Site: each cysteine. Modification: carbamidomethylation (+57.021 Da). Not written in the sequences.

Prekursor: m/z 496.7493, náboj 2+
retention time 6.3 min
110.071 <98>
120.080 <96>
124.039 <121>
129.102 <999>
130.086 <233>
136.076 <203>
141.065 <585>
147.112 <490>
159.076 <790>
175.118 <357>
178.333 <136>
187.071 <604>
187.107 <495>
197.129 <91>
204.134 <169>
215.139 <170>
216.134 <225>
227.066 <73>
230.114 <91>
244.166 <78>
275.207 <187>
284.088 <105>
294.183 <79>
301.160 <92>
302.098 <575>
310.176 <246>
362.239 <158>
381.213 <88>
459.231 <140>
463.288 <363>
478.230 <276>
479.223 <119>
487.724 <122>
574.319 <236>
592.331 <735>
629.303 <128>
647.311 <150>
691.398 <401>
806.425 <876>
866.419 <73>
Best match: GEDVETSKK
Reliability: very strong
Mods: none; Calculated mass: 991.4822 Da; Matched intensity: 63%; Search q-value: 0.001; Protein match: Endothelial differentiation-related factor 1 (EDF1, O60869); Residues: 35-43; Species: Homo sapiens; Neutral mass: 991.484 Da; Residues the ladder does not order: G1-E2
Peak annotations: 129.102 [y1-H2O]; 130.086 [y1-NH3]; 147.112 [y1]; 159.076 [a2]; 187.071 [b2]; 216.134 [int(SK)]; 275.207 [y2]; 284.088 [b3-H2O]; 302.098 [b3]; 362.239 [y3]; 459.231 [y8-H2O^2]; 463.288 [y4]; 574.319 [y5-H2O]; 592.331 [y5]; 691.398 [y6]; 806.425 [y7]

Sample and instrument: The sample was sourced from Homo sapiens. Experimental condition: strain: HEK293T; material: cells; genotype: overexpression of Flag-tagged Amuc_2172; treatment: bait: Flag-Amuc_2172; extract: anti-Flag immunoprecipitation. For digestion, trypsin was used. Which instrument and fragmentation? Orbitrap Fusion Lumos and HCD.